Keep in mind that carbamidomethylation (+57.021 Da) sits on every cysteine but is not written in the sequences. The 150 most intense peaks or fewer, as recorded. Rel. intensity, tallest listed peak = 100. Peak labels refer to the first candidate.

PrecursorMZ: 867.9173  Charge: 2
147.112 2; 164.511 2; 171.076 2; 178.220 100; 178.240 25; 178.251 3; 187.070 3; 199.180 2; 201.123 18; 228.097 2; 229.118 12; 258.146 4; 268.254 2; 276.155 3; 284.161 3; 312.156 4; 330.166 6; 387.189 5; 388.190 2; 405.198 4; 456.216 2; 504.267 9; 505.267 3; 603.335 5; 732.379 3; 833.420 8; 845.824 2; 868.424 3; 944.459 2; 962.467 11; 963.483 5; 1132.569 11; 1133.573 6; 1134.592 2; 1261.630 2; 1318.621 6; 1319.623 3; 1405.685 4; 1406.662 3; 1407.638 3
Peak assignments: 147.112 y1, 187.070 int GE, 201.123 a2, 229.118 b2, 258.146 y2-H2O, 276.155 y2, 312.156 b3-H2O, 330.166 b3, 387.189 y3-H2O, 388.190 y3-H2O 13C, 405.198 y3, 504.267 y4, 505.267 y4 13C, 603.335 y5, 732.379 y6, 833.420 y7, 944.459 y8-H2O, 962.467 y8, 1132.569 y10, 1133.573 y10 13C, 1261.630 y11, 1318.621 y12, 1319.623 y12 13C, 1405.685 y13
Peptide: DLTSGEGLETEVVEEK [high]
Modifications: none; Chemical formula: C72H119N17O32; Error: -0.4 ppm; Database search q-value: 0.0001; Measured neutral mass: 1733.820 Da; Residues whose order the peaks leave open: D1-L2, G7-L8

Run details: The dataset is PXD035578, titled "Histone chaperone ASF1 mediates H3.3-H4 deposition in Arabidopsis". The sample was sourced from Arabidopsis thaliana. Sample details: strain: Col-0; method: IP-MS, 140 min gradient, Orbitrap. Proteins were digested with trypsin. The method of fragmentation was HCD.